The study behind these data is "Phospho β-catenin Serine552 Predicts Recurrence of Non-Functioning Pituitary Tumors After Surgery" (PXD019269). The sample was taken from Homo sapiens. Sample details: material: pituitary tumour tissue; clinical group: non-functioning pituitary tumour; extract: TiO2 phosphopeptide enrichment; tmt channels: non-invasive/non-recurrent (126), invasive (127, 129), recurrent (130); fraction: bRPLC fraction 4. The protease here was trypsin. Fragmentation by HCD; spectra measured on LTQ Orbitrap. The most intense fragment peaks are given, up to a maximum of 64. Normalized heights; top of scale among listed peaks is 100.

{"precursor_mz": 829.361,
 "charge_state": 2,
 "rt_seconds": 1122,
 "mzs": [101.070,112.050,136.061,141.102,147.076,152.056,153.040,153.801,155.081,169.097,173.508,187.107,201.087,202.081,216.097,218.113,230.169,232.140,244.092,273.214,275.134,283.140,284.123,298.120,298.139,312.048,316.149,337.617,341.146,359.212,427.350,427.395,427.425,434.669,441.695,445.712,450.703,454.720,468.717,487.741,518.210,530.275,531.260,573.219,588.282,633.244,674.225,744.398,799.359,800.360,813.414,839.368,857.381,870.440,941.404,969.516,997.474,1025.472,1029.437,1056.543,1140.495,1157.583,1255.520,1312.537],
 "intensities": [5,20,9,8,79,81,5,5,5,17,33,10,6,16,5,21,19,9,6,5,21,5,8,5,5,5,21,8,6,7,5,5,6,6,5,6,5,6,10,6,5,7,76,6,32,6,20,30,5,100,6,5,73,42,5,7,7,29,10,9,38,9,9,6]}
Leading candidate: [+229.1629]-EGDGPDGPADDGAGAQ
Reliability: 99%
Protein's organism: Homo sapiens
Measured neutral mass: 1656.707 Da
Termini: one end was not made by the enzyme
Order not fixed by the main ion series: G2-D3, P5-D6, P8-A9
Peak labels: 101.070 Imm-Q, 141.102 internal PA-CO, 147.076 y1, 155.081 internal GP, 169.097 internal PA, 201.087 y2-NH3, 218.113 y2, 230.169 intact tag, 244.092 internal DGA, 275.134 y3, 284.123 internal PAD, 341.146 internal DGPA, 359.212 b1, 531.260 b3, 588.282 b4, 633.244 y7, 800.360 b6, 839.368 b7-H2O, 857.381 b7, 997.474 a9, 1025.472 b9, 1140.495 b10, 1255.520 b11, 1312.537 b12